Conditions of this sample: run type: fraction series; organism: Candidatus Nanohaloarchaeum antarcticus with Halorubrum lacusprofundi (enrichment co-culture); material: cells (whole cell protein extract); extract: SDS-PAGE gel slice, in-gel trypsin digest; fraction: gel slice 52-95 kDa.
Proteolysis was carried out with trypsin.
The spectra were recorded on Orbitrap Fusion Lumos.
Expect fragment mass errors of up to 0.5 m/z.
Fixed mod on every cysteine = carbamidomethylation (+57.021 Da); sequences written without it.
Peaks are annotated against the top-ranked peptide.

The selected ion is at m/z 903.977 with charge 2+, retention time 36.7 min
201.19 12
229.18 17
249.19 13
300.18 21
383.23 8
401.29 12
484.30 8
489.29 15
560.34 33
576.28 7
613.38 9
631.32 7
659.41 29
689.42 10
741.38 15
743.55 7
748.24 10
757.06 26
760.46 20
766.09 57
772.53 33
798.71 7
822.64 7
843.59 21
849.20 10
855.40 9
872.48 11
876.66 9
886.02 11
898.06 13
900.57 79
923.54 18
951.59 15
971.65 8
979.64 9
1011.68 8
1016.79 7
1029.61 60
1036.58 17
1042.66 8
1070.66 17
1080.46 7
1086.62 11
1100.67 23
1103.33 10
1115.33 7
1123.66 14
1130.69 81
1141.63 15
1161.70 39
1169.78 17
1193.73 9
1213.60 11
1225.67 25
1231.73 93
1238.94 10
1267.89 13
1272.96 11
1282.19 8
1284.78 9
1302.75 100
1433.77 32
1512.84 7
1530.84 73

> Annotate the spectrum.
mz,ion
1302.75,y13
1231.73,y12
1130.69,y11
900.57,y9
1530.84,y15
1029.61,y10
766.09,y15(2+)
772.53,y7
560.34,y5
1433.77,y14
659.41,y6 or b6-H2O
757.06,y15-H2O(2+)
843.59,y8
760.46,b7-H2O
489.29,y4
249.19,a2
1213.60,y12-H2O
1284.78,y13-H2O
1011.68,y10-H2O
576.28,b5
822.64,y16(2+)
1512.84,y15-H2O

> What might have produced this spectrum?
1) YLPMATTEGALVASINR	99%

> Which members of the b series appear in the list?
b5.

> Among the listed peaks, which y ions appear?
y4, y5, y7, y8, y9, y10, y11, y12, y13, y14, y15 and y16.

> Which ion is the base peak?
m/z 1302.75 is assigned as y13, that is, the last 13 residues (ATTEGALVASINR), charge 1+.

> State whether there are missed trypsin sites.
None.